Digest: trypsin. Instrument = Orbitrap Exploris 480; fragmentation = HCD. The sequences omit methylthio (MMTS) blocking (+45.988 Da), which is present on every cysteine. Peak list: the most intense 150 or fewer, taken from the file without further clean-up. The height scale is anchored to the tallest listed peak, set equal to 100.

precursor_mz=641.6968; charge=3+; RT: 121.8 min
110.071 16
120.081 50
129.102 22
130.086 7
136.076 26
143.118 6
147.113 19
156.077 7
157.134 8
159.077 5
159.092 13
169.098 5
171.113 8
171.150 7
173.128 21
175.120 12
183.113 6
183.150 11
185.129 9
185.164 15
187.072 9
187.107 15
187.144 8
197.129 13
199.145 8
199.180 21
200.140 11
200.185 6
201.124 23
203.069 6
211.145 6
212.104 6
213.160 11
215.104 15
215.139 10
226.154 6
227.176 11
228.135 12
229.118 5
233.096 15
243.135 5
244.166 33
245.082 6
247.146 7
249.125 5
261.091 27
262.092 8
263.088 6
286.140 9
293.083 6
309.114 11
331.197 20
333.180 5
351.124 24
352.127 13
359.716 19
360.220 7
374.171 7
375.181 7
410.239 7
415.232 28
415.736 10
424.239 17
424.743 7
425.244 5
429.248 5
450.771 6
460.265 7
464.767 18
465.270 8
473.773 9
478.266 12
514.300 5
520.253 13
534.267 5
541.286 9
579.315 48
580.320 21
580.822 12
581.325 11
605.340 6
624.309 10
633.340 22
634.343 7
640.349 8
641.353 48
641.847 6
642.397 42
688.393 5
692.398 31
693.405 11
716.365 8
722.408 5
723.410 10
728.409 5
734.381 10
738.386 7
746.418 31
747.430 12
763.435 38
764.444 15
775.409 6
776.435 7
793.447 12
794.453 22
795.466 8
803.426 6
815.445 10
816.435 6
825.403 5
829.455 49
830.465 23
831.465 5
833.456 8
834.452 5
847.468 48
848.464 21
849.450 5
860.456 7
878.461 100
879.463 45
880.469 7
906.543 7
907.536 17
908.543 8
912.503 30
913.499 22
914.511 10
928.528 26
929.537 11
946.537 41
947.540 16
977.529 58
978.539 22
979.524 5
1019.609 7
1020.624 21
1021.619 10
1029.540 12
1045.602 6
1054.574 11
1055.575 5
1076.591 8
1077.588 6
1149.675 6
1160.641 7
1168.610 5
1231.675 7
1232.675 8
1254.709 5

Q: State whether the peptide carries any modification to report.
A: No, none to report.

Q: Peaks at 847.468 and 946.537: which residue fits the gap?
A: It works out to 99.069, which fits valine (V) (residue mass 99.068).

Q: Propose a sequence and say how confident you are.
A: LGPHDLITVVDAITFSPK
Chance of being right: 99%

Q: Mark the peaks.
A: Imm-H (110.071) | Imm-F (120.081) | y1-H2O (129.102) | y1-NH3 (130.086) | a2 (143.118) | y1 (147.113) | internal AI-CO (157.134) | internal DA-CO (159.077) | b2 (171.113) | internal VV-CO (171.150) | internal TV-CO (173.128) | internal TV-H2O (183.113) | internal AI (185.129) | internal DA (187.072) | internal VD-CO (187.107) | internal IT-CO (187.144) | internal IT-H2O (197.129) | internal VV (199.145) | internal LI-CO (199.180) | internal LI-CO M+1 (200.185) | internal TV (201.124) | internal VD (215.104) | internal IT (215.139) | y2-H2O (226.154) | internal LI (227.176) | internal DL (229.118) | y2 (244.166) | internal TF (249.125) | internal VDA (286.140) | y3 (331.197) | b8-H2O 2+ (415.232) | b8-H2O 2+ M+1 (415.736) | b8 2+ (424.239) | b8 2+ M+1 (424.743) | b8 2+ M+2 (425.244) | b9-H2O 2+ (464.767) | b9-H2O 2+ M+1 (465.270) | b9 2+ (473.773) | y4 (478.266) | b10-H2O 2+ (514.300) | b5 (520.253) | y5 (579.315) | y5 M+1 (580.320) | y5 M+2 (581.325) | a6 (605.340) | b6 (633.340) | b6 M+1 (634.343) | y6 (692.398) | y6 M+1 (693.405) | b14 2+ (723.410) | b7-H2O (728.409) | b7 (746.418) | y7 (763.435) | y7 M+1 (764.444) | b8-H2O (829.455) | b8-H2O M+1 (830.465) | b8-H2O M+2 (831.465) | b8 (847.468) | y8-H2O (860.456) | y8 (878.461) | y8 M+1 (879.463) | y8 M+2 (880.469) | b9-H2O (928.528) | b9-H2O M+1 (929.537) | b9 (946.537) | b9 M+1 (947.540) | y9 (977.529) | y9 M+1 (978.539) | b10 (1045.602) | y10 (1076.591) | y10 M+1 (1077.588) | b11 (1160.641) | b12 (1231.675) | b12 M+1 (1232.675)

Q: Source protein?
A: NBAS subunit of NRZ tethering complex (Nbas, F1M0U5), residues 1909 to 1926 (other genes whose proteins hold it: 1).